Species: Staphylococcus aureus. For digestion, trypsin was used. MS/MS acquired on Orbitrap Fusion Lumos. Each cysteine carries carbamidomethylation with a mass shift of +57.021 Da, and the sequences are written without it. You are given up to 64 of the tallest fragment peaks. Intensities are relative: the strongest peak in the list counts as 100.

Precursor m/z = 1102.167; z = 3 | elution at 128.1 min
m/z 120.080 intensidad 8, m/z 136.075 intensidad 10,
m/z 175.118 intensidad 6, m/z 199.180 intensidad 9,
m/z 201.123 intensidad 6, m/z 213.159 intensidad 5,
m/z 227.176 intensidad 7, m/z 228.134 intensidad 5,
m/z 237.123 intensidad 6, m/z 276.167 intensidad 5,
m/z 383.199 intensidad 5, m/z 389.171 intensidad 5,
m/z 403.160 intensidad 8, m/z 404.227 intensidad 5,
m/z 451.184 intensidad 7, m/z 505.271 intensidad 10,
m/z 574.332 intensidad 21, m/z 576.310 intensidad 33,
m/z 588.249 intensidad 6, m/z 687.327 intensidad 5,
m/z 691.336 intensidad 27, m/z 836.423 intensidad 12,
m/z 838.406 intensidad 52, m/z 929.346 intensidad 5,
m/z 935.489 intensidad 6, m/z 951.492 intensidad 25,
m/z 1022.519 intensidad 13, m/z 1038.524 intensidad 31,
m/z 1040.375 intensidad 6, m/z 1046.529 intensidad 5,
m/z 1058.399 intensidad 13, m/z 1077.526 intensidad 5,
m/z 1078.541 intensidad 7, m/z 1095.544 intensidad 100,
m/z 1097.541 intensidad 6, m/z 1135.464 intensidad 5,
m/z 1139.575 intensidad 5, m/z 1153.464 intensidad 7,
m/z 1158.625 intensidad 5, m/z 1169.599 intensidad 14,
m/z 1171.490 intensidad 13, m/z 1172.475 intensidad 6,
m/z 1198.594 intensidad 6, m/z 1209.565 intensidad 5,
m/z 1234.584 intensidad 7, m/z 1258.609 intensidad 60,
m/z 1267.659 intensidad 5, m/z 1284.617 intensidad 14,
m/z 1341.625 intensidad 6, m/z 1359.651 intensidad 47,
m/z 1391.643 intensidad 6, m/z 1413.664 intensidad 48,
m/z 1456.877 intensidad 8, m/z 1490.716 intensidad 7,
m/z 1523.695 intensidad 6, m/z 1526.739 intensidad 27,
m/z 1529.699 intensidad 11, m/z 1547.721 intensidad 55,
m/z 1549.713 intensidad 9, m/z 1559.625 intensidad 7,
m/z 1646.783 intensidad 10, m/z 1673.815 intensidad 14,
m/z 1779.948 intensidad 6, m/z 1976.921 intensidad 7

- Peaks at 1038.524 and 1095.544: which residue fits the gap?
  The gap comes to 57.020. The residue that fits is glycine (G), residue mass 57.021.

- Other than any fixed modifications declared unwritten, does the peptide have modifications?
  Modifications to report: none.

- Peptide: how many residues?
  Residues: 30.

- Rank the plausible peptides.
  * ESFGYTEDEIVSSDVVGMTYGSLFDATQTR (0.99)

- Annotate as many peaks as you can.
    120.080 immonium F
  136.075 immonium Y
  175.118 y1
  201.123 int SL
  213.159 int IV
  276.167 y2
  403.160 b4-H2O
  404.227 y3
  451.184 int GYTE
  505.271 y4
  576.310 y5
  691.336 y6
  838.406 y7
  929.346 b8
  951.492 y8
  1038.524 y9
  1040.375 b9-H2O
  1058.399 b9
  1077.526 y10-H2O
  1095.544 y10
  1153.464 b10-H2O
  1171.490 b10
  1258.609 y11
  1341.625 y12-H2O
  1359.651 y12
  1490.716 y13
  1529.699 y14-H2O
  1547.721 y14
  1559.625 b14
  1646.783 y15

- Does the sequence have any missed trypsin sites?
  There are none.

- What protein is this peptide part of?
  Glyceraldehyde-3-phosphate dehydrogenase (gapA, P0A038), residues 269 to 298; the same sequence is also encoded elsewhere (other genes: 5).

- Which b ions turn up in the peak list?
  b8, b9, b10 and b14.

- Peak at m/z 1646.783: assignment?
  The ion observed at m/z 1646.783 is y15. It represents the last 15 residues (VGMTYGSLFDATQTR), charge 1+.